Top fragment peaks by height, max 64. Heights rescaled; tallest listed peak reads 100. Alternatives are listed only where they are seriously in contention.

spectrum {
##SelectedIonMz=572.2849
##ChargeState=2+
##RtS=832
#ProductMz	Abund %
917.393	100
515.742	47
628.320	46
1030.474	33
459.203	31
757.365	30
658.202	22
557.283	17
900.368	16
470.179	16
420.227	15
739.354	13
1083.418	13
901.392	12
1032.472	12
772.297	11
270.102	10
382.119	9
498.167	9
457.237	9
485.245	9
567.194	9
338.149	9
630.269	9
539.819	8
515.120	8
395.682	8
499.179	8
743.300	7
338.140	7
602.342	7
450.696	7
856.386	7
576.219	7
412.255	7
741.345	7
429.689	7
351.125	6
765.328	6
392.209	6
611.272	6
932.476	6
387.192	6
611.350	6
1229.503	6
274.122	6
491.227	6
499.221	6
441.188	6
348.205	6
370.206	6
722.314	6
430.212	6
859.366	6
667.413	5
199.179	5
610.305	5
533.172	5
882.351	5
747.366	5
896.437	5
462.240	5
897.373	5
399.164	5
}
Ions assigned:
420.227: y3
557.283: y4
628.320: y5
757.365: y6
917.393: y7
459.203: y7^2
1030.474: y8
515.742: y8^2
739.354: y6-H2O
900.368: y7-NH3
199.179: a2
274.122: internal-LC[Carbamidomethyl]
Match: ILC[Carbamidomethyl]EAHC[Carbamidomethyl]LK, confident
Modified residues: carbamidomethylation on C3 and carbamidomethylation on C7
Error: -2.1 ppm
Explained intensity: 48%
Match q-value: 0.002
Specificity: one end was not made by the enzyme
Order not fixed by the main ion series: C7-K9

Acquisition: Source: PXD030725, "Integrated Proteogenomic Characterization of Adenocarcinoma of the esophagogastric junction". Taxonomy: Homo sapiens. Proteolytic enzyme: trypsin. Source instrument: autoflex.